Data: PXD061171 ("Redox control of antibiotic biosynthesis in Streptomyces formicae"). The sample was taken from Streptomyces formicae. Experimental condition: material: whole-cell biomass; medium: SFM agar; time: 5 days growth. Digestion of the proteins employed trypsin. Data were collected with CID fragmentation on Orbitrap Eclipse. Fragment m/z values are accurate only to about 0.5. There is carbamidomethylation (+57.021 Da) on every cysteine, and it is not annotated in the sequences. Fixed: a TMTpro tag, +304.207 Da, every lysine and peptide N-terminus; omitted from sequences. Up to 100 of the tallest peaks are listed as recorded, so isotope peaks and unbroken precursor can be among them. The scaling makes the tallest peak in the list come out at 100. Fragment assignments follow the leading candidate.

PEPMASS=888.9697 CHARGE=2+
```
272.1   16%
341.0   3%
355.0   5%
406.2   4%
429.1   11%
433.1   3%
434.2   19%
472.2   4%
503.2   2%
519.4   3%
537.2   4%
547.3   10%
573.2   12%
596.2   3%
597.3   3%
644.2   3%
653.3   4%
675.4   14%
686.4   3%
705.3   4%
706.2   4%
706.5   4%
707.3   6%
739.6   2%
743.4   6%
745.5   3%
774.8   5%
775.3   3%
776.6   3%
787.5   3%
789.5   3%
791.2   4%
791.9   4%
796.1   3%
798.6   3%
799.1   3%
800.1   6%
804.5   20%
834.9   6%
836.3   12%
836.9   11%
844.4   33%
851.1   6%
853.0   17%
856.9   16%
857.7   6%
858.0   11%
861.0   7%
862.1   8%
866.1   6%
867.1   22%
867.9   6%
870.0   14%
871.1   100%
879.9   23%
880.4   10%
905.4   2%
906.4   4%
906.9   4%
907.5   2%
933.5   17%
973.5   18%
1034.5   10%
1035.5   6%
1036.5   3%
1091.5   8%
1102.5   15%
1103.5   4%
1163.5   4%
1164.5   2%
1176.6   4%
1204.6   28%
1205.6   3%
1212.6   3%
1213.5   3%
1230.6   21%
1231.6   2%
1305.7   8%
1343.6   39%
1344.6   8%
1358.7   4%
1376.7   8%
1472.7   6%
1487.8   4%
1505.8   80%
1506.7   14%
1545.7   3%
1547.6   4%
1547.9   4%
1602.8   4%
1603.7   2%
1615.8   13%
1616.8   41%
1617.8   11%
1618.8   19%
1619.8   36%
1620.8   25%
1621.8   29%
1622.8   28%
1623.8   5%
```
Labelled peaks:
y2: 272.1
y4: 472.2
y5: 573.2
y6: 686.4
y7: 743.4
y8: 844.4
y9: 973.5
y10: 1102.5
y11: 1230.6
y12: 1343.6
b1: 434.2
b2: 547.3
b3: 675.4
b4: 804.5
b5: 933.5
b6: 1034.5
b7: 1091.5
b8: 1204.6
b9: 1305.7
b10: 1376.7
b11: 1505.8
b12: 1602.8
y11-18: 1212.6
b4-17: 787.5
b10-18: 1358.7
b11-18: 1487.8
a1: 406.2
a2: 519.4
a5: 905.4
a8: 1176.6
precursor-18(2+): 879.9
b6 isotope: 1035.5
y10 isotope: 1103.5
b8 isotope: 1205.6
y11 isotope: 1231.6
y12 isotope: 1344.6
b11 isotope: 1506.7
b12 isotope: 1603.7
First choice: ELQEETGITAEPR (prob. 99%)
Chemical formula: C69[13C]7H126N18[15N]2O28
Theoretical neutral mass: 1775.9226 Da
Share of listed intensity explained: 44%
Bond coverage: 12 of 12
Source protein: MutT-like protein (KY5_1124c, A0A291Q3F6)
Position in protein: 58-70
Observed mass: 1775.925 Da
Residues whose order the peaks leave open: none